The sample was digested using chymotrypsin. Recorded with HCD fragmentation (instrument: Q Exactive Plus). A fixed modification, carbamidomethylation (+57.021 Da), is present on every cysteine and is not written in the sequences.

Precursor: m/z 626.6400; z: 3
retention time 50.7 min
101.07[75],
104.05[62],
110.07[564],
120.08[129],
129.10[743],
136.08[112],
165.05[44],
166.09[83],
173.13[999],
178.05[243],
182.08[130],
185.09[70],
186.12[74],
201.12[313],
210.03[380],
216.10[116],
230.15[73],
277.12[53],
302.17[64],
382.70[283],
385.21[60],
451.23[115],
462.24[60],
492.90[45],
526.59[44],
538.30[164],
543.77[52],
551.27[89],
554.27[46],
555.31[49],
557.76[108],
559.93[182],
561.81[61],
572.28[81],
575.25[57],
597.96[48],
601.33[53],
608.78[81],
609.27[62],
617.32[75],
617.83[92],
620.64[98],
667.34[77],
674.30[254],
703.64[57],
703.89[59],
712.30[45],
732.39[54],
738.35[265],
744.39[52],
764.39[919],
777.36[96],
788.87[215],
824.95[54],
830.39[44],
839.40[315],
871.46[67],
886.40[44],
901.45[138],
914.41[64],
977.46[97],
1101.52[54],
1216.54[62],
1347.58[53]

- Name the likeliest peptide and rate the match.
  SLTTKMDAEHPELRSY (confident)

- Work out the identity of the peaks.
  imm. M 104.05; imm. H 110.07; imm. Y 136.08; a2 173.13; y1 182.08; b2 201.12; int(TK) 230.15; b3 302.17; y6^2 382.70; b4-18 385.21; y7^2 451.23; int(TTKM) 462.24; y4 538.30; y9^2 551.27; b10^2 557.76; y14^3 559.93; y10^2 608.78; prec-18^3 620.64; y5 667.34; y11^2 674.30; y12^2 738.35; y6 764.39; y13^2 788.87; y14^2 839.40; y7 901.45; b9 977.46; y9 1101.52; y10 1216.54